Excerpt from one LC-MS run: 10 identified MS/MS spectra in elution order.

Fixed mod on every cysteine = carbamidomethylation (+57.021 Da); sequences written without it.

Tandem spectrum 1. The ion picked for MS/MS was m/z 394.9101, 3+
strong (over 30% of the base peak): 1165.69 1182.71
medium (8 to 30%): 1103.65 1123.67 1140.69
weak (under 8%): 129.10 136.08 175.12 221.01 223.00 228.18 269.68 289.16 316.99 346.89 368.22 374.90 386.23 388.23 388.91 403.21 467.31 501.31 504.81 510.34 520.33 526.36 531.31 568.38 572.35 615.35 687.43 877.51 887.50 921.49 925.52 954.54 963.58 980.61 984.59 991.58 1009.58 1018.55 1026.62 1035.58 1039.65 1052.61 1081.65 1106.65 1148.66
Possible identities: {"RVRRPETLR": "very likely, 90%"}
Peak annotations:
* 175.12 = y1+
* 228.18 = a2+
* 386.23 = y6++
* 388.91 = precursor-H2O+++
* 504.81 = b8++
* 568.38 = b4+
* 615.35 = y5+
* 877.51 = b7-H2O+
* 991.58 = b8-NH3+
* 1009.58 = y8-NH3+
* 1026.62 = y8+
* 1182.71 = precursor+

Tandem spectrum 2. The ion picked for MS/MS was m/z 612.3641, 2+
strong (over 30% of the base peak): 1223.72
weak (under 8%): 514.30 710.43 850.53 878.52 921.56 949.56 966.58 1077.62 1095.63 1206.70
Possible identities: {"RLKPTNPAAQK": "very likely, 90%"}
Peak annotations:
* 514.30 = y5+
* 710.43 = b6+
* 850.53 = a8+
* 878.52 = b8+
* 921.56 = a9+
* 949.56 = b9+
* 1077.62 = b10+
* 1223.72 = precursor+

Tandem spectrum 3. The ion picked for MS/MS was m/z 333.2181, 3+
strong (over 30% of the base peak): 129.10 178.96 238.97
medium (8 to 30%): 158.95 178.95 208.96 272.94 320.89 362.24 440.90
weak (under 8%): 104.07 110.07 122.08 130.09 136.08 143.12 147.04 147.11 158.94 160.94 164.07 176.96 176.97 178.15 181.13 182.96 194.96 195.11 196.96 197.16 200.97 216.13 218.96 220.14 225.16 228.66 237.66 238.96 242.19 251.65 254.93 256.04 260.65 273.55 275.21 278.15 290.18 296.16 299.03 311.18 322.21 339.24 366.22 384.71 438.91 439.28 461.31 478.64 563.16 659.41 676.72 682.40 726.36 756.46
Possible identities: {"KLPPTVSKK": "very likely, 90%"}
Peak annotations:
* 129.10 = y1-H2O+
* 130.09 = y1-NH3+
* 147.11 = y1+
* 225.16 = b2-NH3+
* 242.19 = b2+
* 275.21 = y2+
* 322.21 = b3-NH3+
* 339.24 = b3+
* 362.24 = y3+
* 461.31 = y4+
* 659.41 = y6+
* 756.46 = y7+

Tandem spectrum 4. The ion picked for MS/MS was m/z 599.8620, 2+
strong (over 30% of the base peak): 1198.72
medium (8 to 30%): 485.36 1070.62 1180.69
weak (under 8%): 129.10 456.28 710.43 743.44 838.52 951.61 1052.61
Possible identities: {"KVLDHFRRK": "very likely, 90%"}
Peak annotations:
* 129.10 = y1-H2O+
* 456.28 = b4+
* 743.44 = y5+
* 1052.61 = b8+
* 1070.62 = y8+
* 1198.72 = precursor+

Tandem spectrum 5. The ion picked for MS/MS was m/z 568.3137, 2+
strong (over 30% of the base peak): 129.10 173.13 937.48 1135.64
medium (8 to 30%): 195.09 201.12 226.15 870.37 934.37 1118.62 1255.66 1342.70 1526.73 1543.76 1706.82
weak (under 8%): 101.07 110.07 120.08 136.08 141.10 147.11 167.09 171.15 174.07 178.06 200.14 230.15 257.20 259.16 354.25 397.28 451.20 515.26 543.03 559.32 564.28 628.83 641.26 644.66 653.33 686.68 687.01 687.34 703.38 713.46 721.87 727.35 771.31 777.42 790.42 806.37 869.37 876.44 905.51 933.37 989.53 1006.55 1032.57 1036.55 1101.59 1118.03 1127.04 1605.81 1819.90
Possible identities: {"VVFSGSGRAAGK": "very likely, 90%"}
Peak annotations:
* 120.08 = imm(F)
* 129.10 = y1-H2O+
* 147.11 = y1+
* 171.15 = a2+
* 703.38 = y8+
* 790.42 = b8+
* 937.48 = y10+
* 1036.55 = y11+

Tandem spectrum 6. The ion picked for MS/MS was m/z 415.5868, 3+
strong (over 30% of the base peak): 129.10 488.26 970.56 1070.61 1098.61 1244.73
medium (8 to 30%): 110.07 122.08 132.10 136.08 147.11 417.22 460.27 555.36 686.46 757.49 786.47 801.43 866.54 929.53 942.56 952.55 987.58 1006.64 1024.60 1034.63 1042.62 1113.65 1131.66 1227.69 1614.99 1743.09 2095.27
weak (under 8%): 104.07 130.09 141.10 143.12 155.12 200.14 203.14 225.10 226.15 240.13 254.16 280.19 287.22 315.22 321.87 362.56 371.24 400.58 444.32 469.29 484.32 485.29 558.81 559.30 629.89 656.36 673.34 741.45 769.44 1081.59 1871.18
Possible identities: {"RPYAAGGKKLAL": "near certain, 99%"}
Peak annotations:
* 132.10 = y1+
* 136.08 = imm(Y)
* 203.14 = y2+
* 254.16 = b2+
* 315.22 = y6++
* 371.24 = int GGKK
* 417.22 = b3+
* 444.32 = y4+
* 460.27 = a4+
* 488.26 = b4+
* 559.30 = b5+
* 673.34 = b7+
* 686.46 = y7+
* 757.49 = y8+
* 801.43 = b8+
* 929.53 = b9+
* 1024.60 = b10-H2O+
* 1042.62 = b10+
* 1113.65 = b11+

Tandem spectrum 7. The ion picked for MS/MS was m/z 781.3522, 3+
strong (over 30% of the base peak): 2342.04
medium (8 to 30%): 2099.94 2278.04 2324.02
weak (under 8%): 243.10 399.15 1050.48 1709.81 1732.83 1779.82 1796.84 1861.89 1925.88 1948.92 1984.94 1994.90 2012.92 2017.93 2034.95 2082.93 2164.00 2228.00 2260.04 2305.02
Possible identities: {"[+42.0106]-AESSESFTM[+15.9949]ASSPAQRRRGND": "very likely, 90%"}
Peak annotations:
* 243.10 = b2+
* 399.15 = b4-H2O+
* 1050.48 = y19++
* 1709.81 = y15+
* 1732.83 = y16-CH4SO+
* 1779.82 = y16-NH3+
* 1796.84 = y16+
* 1861.89 = y17-CH4SO+
* 1925.88 = y17+
* 1948.92 = y18-CH4SO+
* 1994.90 = y18-H2O+
* 2012.92 = y18+
* 2082.93 = y19-NH3+
* 2099.94 = y19+
* 2342.04 = precursor+

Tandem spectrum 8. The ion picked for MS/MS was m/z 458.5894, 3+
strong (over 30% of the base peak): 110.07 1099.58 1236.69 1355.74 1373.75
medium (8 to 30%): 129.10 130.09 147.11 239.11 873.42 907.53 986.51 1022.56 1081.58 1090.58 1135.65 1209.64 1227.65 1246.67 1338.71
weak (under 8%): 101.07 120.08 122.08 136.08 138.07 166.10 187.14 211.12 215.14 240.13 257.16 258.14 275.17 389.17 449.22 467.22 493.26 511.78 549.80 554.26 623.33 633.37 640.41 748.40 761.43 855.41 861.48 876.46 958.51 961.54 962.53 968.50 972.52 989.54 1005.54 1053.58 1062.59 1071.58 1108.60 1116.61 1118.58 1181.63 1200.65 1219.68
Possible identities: {"HTLDSYRILQK": "near certain, 99%"}
Peak annotations:
* 101.07 = imm(Q)
* 110.07 = imm(H)
* 129.10 = y1-H2O+
* 130.09 = y1-NH3+
* 136.08 = imm(Y)
* 147.11 = y1+
* 187.14 = int TL-CO
* 211.12 = a2+
* 215.14 = int TL
* 239.11 = b2+
* 257.16 = y2-H2O+
* 258.14 = y2-NH3+
* 275.17 = y2+
* 449.22 = b4-H2O+
* 467.22 = b4+
* 511.78 = y8++
* 554.26 = b5+
* 640.41 = y5-NH3+
* 855.41 = b7-H2O+
* 873.42 = b7+
* 907.53 = y7+
* 958.51 = a8+
* 968.50 = b8-H2O+
* 986.51 = b8+
* 1005.54 = y8-NH3+
* 1022.56 = y8+
* 1081.58 = b9-H2O+
* 1099.58 = b9+
* 1135.65 = y9+
* 1209.64 = b10-H2O+
* 1219.68 = y10-NH3+
* 1227.65 = b10+
* 1236.69 = y10+
* 1373.75 = precursor+

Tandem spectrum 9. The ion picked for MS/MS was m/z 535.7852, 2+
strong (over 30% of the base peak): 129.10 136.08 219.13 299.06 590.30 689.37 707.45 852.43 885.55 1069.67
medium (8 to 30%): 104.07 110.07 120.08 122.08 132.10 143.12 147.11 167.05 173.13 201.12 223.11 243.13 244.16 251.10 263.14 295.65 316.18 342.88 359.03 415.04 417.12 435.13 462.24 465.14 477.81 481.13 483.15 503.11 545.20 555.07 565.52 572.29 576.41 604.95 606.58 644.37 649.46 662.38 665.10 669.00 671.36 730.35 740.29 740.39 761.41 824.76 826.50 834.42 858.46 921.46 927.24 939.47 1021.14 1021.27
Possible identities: {"HPVQQVYSL": "near certain, 99%"}
Peak annotations:
* 110.07 = imm(H)
* 132.10 = y1+
* 136.08 = imm(Y)
* 201.12 = y2-H2O+
* 219.13 = y2+
* 295.65 = b5++
* 316.18 = b3-H2O+
* 462.24 = b4+
* 572.29 = b5-H2O+
* 590.30 = b5+
* 671.36 = b6-H2O+
* 689.37 = b6+
* 834.42 = b7-H2O+
* 852.43 = b7+
* 921.46 = b8-H2O+
* 939.47 = b8+

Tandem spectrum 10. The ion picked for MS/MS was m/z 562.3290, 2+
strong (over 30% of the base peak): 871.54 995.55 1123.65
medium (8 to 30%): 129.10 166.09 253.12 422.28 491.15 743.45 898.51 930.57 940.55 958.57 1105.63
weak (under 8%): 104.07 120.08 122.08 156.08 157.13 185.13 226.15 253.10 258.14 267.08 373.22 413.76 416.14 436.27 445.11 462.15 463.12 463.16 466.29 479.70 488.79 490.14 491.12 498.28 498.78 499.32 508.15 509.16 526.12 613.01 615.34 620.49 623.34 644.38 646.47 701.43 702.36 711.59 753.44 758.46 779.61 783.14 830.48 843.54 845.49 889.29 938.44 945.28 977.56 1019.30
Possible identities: {"KPFKLSGLSF": "near certain, 99%"}
Peak annotations:
* 120.08 = imm(F)
* 166.09 = y1+
* 226.15 = b2+
* 253.12 = y2+
* 258.14 = int LSG
* 373.22 = b3+
* 436.27 = b8++
* 498.28 = y9++
* 623.34 = y6+
* 701.43 = b6+
* 758.46 = b7+
* 843.54 = a8+
* 871.54 = b8+
* 898.51 = y8+
* 930.57 = a9+
* 940.55 = b9-H2O+
* 958.57 = b9+
* 977.56 = y9-H2O+
* 995.55 = y9+
* 1123.65 = precursor+

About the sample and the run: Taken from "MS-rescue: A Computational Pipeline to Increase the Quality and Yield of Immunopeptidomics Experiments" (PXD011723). The sample derives from Homo sapiens. The peptides under study were measured in the absence of a protease digestion step. Instrument = Orbitrap Fusion Lumos.